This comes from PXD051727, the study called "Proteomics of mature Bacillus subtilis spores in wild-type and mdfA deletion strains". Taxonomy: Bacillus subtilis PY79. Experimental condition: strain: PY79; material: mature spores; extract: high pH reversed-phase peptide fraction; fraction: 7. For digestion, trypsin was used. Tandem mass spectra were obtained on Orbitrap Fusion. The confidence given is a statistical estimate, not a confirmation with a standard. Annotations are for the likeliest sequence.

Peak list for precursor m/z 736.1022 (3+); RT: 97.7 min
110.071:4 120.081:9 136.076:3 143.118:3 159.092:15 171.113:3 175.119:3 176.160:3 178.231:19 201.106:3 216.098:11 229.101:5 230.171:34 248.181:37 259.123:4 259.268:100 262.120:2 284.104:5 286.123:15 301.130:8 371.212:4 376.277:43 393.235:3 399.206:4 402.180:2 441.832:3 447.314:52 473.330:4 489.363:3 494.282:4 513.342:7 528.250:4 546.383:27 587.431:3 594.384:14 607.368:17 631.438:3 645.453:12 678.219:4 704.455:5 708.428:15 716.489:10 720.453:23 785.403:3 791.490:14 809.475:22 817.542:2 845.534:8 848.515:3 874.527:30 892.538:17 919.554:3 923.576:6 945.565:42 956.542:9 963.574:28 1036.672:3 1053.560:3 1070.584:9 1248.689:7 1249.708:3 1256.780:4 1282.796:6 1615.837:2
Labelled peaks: y1+ +K[+229.1629] (376.277), y2+ +A (447.314), y3+ +V (546.383), y4+ +V (645.453), y5+ +A (716.489), y6+ +E (845.534), b1+ +[+229.1629]-Y (393.235), b2+ +T (494.282), b3+ +L (607.368), b4+ +I (720.453), b5+ +A (791.490), b6+ +T (892.538), b7+ +A (963.574), b10+ +PMG (1248.689), b6-H2O+ (874.527), b7-H2O+ (945.565), internal-GI-CO (143.118), internal-GI (171.113), internal-PM-CO (201.106), internal-PM (229.101), internal-PMG (286.123), internal-PMGI (399.206), internal-PMGIE (528.250), imm. Y (136.076), cleaved tag (230.171)
Best hit: [+229.1629]-YTLIATAPMGIEAVVAK[+229.1629]
Confidence: 99%
Other possibilities: none
Modified residues: a TMT 6/10/11-plex tag on the N-terminus and a TMT 6/10/11-plex tag on K17
Elemental formula: C96[13C]8H174N20[15N]2O27S
Backbone bonds with an ion: 14 of 16
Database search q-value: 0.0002
Protein match: Putative RNA methyltransferase YpsC (ypsC, P50840)
Location: 4-20
Protein's organism: Bacillus subtilis
Neutral mass: 2205.285 Da
Residues the ladder does not order: P8-G10